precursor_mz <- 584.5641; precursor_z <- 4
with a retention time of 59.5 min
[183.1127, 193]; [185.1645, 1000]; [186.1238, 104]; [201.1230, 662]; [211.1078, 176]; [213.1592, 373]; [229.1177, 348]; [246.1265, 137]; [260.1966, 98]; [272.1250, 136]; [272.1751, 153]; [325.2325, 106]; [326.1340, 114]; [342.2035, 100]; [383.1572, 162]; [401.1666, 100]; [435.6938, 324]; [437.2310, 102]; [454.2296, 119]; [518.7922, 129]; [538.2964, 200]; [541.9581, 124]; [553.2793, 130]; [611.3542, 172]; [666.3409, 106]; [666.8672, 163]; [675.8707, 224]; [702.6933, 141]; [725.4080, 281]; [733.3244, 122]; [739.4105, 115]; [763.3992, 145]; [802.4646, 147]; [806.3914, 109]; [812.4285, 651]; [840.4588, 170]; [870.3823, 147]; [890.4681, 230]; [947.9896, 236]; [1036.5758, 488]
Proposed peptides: {"IVEVN(deam)GVC(pam)VEGKPHGEVVSAIK": 0.95}
Mods: deamidation on N5 and propionamide on C8
Molecular formula: C102H171N27O33S
Theoretical neutral mass: 2334.2253 Da
Share of listed intensity explained: 68%
Bonds covered: 11 of 21
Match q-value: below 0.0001
Ion assignments: y2 = 260.1966, y8 = 802.4646, y10 = 1036.5758, y10(2+) = 518.7922, y12(2+) = 611.3542, y13(2+) = 675.8707, y14(2+) = 725.4080, y15(2+) = 812.4285, y15(3+) = 541.9581, y17(2+) = 890.4681, y18(2+) = 947.9896, b2 = 213.1592, b3 = 342.2035, y4-NH3(2+) = 201.1230, y13-H2O(2+) = 666.8672, a2 = 185.1645, GK internal = 186.1238, VE-H2O internal = 211.1078, VE internal = 229.1177, VN(deam)G internal = 272.1250, EVN(deam)G internal = 401.1666

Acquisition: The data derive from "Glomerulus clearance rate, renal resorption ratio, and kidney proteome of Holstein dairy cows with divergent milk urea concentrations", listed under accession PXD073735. The sample was obtained from Bos taurus. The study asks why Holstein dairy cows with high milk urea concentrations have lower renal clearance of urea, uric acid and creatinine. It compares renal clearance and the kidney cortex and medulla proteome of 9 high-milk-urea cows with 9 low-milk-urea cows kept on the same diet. Sample conditions: strain: German Holstein; material: kidney cortex and medulla; medium: total mixed ration, 15% crude protein. The enzyme used for digestion was trypsin. The data come from Q Exactive HF.